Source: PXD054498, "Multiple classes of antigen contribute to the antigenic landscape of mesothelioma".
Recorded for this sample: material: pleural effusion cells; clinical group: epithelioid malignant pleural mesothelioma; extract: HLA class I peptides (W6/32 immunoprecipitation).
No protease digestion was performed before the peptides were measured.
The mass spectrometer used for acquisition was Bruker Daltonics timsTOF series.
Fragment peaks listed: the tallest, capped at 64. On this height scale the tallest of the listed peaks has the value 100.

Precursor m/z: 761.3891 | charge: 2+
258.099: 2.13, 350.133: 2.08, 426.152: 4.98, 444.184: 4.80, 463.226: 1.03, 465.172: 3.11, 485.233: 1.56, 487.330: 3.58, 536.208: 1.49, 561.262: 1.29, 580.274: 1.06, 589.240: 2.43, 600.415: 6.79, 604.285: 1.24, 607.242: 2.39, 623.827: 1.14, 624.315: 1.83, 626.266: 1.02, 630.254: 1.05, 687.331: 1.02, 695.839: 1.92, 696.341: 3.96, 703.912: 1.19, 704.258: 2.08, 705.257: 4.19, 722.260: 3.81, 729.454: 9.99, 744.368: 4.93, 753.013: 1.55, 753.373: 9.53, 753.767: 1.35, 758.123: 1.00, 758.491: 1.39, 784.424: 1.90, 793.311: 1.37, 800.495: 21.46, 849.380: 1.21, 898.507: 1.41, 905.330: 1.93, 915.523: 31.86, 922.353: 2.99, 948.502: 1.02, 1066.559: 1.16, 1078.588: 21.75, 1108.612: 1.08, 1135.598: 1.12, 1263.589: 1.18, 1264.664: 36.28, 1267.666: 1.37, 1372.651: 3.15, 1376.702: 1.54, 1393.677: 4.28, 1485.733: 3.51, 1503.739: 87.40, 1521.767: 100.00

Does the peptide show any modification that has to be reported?
No, nothing to report.

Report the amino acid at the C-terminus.
That is leucine or isoleucine (L/I).

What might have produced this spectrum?
QEWYDAEIARKL
Reliability: almost certain

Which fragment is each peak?
1521.77 p+; 1264.66 y10+; 915.52 y8+; 1078.59 y9+; 800.50 y7+; 729.45 y6+; 600.42 y5+; 444.18 b3+; 1393.68 y11+; 705.26 b5-NH3+; 722.26 b5+; 487.33 y4+; 1372.65 b11-H2O+; 465.17 internal WYD; 922.35 b7+; 589.24 b4-H2O+; 607.24 b4+; 704.26 b5-H2O+; 350.13 internal YDA; 905.33 b7-NH3+; 695.84 b11++; 624.32 y10-NH3++; 1376.70 y11-NH3+; 536.21 internal WYDA; 898.51 y8-NH3+; 793.31 b6+; 623.83 y10-H2O++; 687.33 b11-NH3++

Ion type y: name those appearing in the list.
y4, y5, y6, y7, y8, y9, y10 and y11.

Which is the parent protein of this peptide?
Coiled-coil domain-containing protein 50 (CCDC50, Q8IVM0), residues 171 to 182.

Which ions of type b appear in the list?
b3, b4, b5, b6, b7 and b11.

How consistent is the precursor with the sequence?
By calculation the m/z is 761.3884, which means an error of +0.9 ppm.